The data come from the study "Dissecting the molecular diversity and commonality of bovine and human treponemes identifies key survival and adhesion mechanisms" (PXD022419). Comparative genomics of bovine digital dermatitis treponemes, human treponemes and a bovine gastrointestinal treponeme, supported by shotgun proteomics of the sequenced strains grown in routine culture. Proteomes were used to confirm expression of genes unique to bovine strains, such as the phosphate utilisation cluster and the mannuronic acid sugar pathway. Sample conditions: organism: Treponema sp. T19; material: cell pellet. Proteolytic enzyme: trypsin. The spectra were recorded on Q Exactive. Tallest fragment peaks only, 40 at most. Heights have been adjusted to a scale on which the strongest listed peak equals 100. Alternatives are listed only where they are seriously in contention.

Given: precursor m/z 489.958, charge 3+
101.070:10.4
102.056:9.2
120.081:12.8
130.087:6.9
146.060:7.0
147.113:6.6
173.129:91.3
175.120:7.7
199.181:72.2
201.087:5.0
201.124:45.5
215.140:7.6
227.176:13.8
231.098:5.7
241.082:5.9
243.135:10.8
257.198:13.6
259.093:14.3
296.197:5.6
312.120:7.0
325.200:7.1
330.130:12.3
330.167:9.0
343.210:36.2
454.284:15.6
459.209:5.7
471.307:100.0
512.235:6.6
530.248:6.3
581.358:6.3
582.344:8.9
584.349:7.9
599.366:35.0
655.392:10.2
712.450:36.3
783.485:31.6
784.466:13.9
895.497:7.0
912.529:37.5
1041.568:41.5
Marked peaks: 147.113 y1 | 471.307 y4 | 599.366 y5 | 712.450 y6 | 783.485 y7 | 912.529 y8 | 1041.568 y9 | 227.176 b2 | 130.087 y1-NH3 | 454.284 y4-NH3 | 582.344 y5-NH3 | 895.497 y8-NH3 | 296.197 b3-H2O | 199.181 a2 | 173.129 int LS-CO | 201.087 int EA | 201.124 int LS | 215.140 int LE-CO | 231.098 int EE-CO | 241.082 int EE-H2O | 243.135 int LE | 259.093 int EE | 312.120 int EEA-H2O | 325.200 int PAR | 330.130 int EEA | 330.167 int SLE | 459.209 int SLEE | 101.070 imm Q | 102.056 imm E
Likeliest peptide: LLSLEEALQPARK (99%)
Mods: none; Molecular formula: C65H114N18O20; Share of listed intensity explained: 84%; Cleavages seen: 8 of 12; Protein: Deacetylase PdaC domain-containing protein (HMPREF9195_01184, A0AA87NS56); Location: 135-147; Measured neutral mass: 1466.852 Da